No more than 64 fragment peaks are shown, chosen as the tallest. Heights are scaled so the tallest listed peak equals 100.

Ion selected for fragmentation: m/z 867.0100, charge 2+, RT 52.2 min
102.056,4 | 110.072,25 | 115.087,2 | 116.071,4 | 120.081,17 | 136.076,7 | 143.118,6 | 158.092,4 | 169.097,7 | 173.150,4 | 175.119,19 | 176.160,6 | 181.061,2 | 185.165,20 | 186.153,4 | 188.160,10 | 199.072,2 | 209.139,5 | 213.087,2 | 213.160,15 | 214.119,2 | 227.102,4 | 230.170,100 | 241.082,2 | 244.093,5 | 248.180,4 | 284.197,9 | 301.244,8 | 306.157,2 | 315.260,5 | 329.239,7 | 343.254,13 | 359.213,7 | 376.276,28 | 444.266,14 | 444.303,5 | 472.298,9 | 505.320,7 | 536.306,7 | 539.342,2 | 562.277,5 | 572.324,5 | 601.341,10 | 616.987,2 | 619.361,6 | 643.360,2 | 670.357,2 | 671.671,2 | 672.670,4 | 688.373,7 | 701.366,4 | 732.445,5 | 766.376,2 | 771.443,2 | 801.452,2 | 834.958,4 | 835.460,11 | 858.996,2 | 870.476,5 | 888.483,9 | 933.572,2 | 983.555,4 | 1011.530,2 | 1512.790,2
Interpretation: [+229.1629]-LEESLSIINEK[+229.1629], probability 99%
PTMs: a TMT 6/10/11-plex tag on the N-terminus and a TMT 6/10/11-plex tag on K11; Chemical formula: C71[13C]8H135N15[15N]2O25; Explained intensity: 44%; Cleavages seen: 10 of 10; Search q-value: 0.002; Observed mass: 1732.005 Da; Residues whose order the peaks leave open: none
Marked peaks:
102.056,4 (imm E) | 110.072,25 (n/a) | 115.087,2 (n/a) | 116.071,4 (n/a) | 120.081,17 (n/a) | 136.076,7 (n/a) | 143.118,6 (n/a) | 158.092,4 (n/a) | 169.097,7 (n/a) | 173.150,4 (n/a) | 175.119,19 (n/a) | 176.160,6 (n/a) | 181.061,2 (n/a) | 185.165,20 (n/a) | 186.153,4 (n/a) | 188.160,10 (n/a) | 199.072,2 (n/a) | 209.139,5 (n/a) | 213.087,2 (n/a) | 213.160,15 (n/a) | 214.119,2 (n/a) | 227.102,4 (n/a) | 230.170,100 (cleaved tag) | 241.082,2 (n/a) | 244.093,5 (n/a) | 248.180,4 (n/a) | 284.197,9 (n/a) | 301.244,8 (n/a) | 306.157,2 (n/a) | 315.260,5 (a1) | 329.239,7 (n/a) | 343.254,13 (b1) | 359.213,7 (n/a) | 376.276,28 (y1) | 444.266,14 (n/a) | 444.303,5 (a2) | 472.298,9 (b2) | 505.320,7 (y2) | 536.306,7 (n/a) | 539.342,2 (n/a) | 562.277,5 (n/a) | 572.324,5 (n/a) | 601.341,10 (b3) | 616.987,2 (n/a) | 619.361,6 (y3) | 643.360,2 (n/a) | 670.357,2 (b4-H2O) | 671.671,2 (n/a) | 672.670,4 (n/a) | 688.373,7 (b4) | 701.366,4 (n/a) | 732.445,5 (y4) | 766.376,2 (n/a) | 771.443,2 (n/a) | 801.452,2 (b5) | 834.958,4 (n/a) | 835.460,11 (n/a) | 858.996,2 (n/a) | 870.476,5 (b6-H2O) | 888.483,9 (b6) | 933.572,2 (n/a) | 983.555,4 (b7-H2O) | 1011.530,2 (n/a) | 1512.790,2 (n/a)

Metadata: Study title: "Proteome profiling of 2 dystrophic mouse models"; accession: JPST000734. This one is from Mus musculus. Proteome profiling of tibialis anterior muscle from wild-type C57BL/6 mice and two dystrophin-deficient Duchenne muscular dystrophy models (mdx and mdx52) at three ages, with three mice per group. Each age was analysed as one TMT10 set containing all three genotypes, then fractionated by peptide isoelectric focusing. Sample details: strain: C57BL/6 background; material: tibialis anterior muscle; health: mixed: healthy and Duchenne muscular dystrophy models; time: 80 weeks of age; multiplexed genotypes: wild type, mdx, mdx52 (3 mice each); fraction: IEF fraction 35. Digestion of the proteins employed trypsin. MS/MS on Q Exactive, fragmentation by HCD.